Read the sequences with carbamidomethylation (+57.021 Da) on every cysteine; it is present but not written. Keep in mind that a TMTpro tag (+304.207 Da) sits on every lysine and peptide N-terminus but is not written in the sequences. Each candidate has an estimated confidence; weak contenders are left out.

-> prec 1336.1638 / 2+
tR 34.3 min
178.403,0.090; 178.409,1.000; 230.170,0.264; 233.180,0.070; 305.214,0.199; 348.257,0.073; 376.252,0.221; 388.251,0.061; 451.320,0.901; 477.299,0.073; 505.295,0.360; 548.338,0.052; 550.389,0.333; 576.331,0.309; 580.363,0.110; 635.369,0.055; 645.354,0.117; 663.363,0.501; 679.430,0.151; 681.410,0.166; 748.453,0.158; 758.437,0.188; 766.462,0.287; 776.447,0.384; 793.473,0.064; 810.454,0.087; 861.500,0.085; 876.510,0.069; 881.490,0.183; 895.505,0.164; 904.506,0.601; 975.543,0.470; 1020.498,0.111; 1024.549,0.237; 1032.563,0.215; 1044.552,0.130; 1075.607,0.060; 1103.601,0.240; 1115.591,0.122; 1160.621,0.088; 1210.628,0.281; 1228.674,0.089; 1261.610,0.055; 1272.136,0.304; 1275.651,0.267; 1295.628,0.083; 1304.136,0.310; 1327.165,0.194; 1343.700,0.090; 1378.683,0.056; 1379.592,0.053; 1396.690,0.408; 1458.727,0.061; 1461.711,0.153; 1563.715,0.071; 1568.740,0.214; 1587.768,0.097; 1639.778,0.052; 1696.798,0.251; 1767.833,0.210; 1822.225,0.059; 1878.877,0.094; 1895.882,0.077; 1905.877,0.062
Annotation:
305.214	cleaved tag
348.257	a_1+
376.252	b_1+
451.320	y_1+
477.299	a_2+
505.295	b_2+
548.338	a_3+
550.389	y_2+
576.331	b_3+
635.369	a_4+
645.354	b_4-H2O+
663.363	b_4+
679.430	y_3+
748.453	y_4-H2O+
758.437	b_5-H2O+
766.462	y_4+
776.447	b_5+
876.510	a_6+
895.505	y_5+
904.506	b_6+
975.543	b_7+
1024.549	y_6+
1032.563	b_8+
1075.607	a_9+
1103.601	b_9+
1160.621	b_10+
1210.628	y_7+
1275.651	b_11+
1327.165	precursor-H2O++
1378.683	y_9-H2O+
1396.690	y_9+
1461.711	b_13+
1568.740	y_11+
1639.778	y_12+
1696.798	y_13+
1767.833	y_14+
1878.877	y_15-NH3+
1895.882	y_15+
1905.877	b_16+
Suggested sequence: AEASIQAGAGDGEWEESEVK
Conf.: good, 90%
Theoretical neutral mass: 2670.3270 Da; Error: -5.2 ppm; Matched intensity: 70%; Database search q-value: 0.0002; Protein: Neuroblast differentiation-associated protein AHNAK (AHNAK, Q09666); Protein positions: 5687-5706; Taxon: Homo sapiens

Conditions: The sample was prepared from Homo sapiens. Sample conditions: strain: HCT116; material: cell lysate; extract: soluble fraction after 48-58 °C heat gradient; multiplexed treatments: water control, O-acetyl-ADP-ribose, ADP-ribose, nicotinamide, NAD, AMP (1 mM each). The protein sample was treated with trypsin for digestion. The measurements used Orbitrap Fusion Lumos as the mass spectrometer and HCD for fragmentation.